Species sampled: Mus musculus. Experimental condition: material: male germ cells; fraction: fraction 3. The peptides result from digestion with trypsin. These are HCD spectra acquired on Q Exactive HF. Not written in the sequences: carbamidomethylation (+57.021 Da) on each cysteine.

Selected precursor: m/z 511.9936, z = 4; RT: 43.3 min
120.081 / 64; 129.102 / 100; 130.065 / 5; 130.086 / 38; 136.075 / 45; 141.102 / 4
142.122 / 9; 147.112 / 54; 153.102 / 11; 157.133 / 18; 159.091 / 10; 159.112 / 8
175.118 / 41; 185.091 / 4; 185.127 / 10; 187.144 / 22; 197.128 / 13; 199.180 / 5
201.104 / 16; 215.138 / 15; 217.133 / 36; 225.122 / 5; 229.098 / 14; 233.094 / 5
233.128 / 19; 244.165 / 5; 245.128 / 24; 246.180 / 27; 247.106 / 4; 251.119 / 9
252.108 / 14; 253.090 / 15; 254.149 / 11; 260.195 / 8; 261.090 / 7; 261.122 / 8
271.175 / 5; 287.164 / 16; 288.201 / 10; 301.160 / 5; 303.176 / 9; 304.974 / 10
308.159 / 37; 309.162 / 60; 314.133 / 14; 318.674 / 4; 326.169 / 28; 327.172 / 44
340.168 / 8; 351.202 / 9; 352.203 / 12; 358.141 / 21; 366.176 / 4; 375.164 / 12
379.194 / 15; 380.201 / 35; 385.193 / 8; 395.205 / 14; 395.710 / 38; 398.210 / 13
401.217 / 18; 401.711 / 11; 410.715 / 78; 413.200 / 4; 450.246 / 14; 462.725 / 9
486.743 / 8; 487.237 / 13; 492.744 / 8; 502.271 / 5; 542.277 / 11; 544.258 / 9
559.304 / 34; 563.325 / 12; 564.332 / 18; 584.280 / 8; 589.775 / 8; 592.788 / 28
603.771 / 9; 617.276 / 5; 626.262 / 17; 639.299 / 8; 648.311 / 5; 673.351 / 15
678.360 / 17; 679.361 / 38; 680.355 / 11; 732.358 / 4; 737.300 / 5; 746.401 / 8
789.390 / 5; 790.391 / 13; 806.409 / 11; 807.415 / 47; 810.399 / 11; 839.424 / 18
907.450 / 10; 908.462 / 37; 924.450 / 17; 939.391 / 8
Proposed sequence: MKPFPMEPYNHNPSEVK
Est. probability: 0.99
Modifications: none
Error: -4.6 ppm
Intensity explained: 33%
Backbone bonds with an ion: 10 of 16
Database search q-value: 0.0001
Source protein: Nonsense-mediated mRNA decay factor SMG7 (Smg7, Q5RJH6)
Residues: 800-816
Taxon: Mus musculus
Measured neutral mass: 2043.945 Da
Residues whose order the peaks leave open: M1-P5, P13-E15
Marked peaks: 147.112 = y1, 246.180 = y2, 559.304 = y5, 673.351 = y6, 810.399 = y7, 924.450 = y8, 462.725 = y8(2+), 544.258 = y9(2+), 592.788 = y10(2+), 301.160 = b5(2+), 732.358 = b6, 129.102 = y1-H2O, 130.086 = y1-NH3, 542.277 = y5-NH3, 648.311 = y11-H2O(2+), 340.168 = b3-NH3, 487.237 = b4-NH3, 584.280 = b5-NH3, 314.133 = internal PSE, 358.141 = internal PME, 375.164 = internal PYN, 413.200 = internal PSEV, 626.262 = internal PYNHN, 120.081 = imm(F), 136.075 = imm(Y)